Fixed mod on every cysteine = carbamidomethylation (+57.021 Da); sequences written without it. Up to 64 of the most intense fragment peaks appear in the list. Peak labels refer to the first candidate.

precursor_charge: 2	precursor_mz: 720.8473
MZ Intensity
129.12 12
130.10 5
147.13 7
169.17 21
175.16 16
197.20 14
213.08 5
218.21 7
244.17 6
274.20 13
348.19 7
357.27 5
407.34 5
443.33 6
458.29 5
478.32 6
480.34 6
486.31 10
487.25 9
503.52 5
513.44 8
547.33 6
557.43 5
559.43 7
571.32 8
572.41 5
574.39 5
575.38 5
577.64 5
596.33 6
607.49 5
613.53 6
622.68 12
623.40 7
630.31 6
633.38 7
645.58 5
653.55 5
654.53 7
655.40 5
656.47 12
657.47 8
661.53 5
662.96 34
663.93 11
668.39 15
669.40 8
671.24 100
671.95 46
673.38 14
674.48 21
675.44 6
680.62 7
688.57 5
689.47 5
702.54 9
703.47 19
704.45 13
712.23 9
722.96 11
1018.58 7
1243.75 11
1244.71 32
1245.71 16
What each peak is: 147.13 = y1; 218.21 = y2; 673.38 = y6; 1018.58 = y9; 574.39 = y10(2+); 1244.71 = y11; 671.24 = y12(2+); 197.20 = b2; 653.55 = b6; 129.12 = y1-18; 559.43 = y5-17; 656.47 = y6-17; 169.17 = a2; 712.23 = precursor-18(2+); 1245.71 = y11 M+1
Assignment: VPPETQ[Deamidated]DPETQAK (0.65); or VPPETQDPETQ[Deamidated]AK (0.30)
The fragments leave the site open.
Protein: Uncharacterized protein (TGME49_263080, A0A125YLI0) | Measured neutral mass: 1439.680 Da

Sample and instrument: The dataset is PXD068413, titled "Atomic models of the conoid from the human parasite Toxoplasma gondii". The biological material was derived from Toxoplasma gondii. Digestion protease: trypsin. Source instrument: Orbitrap Eclipse. Fragment masses are of low resolution, good to about 0.5 m/z.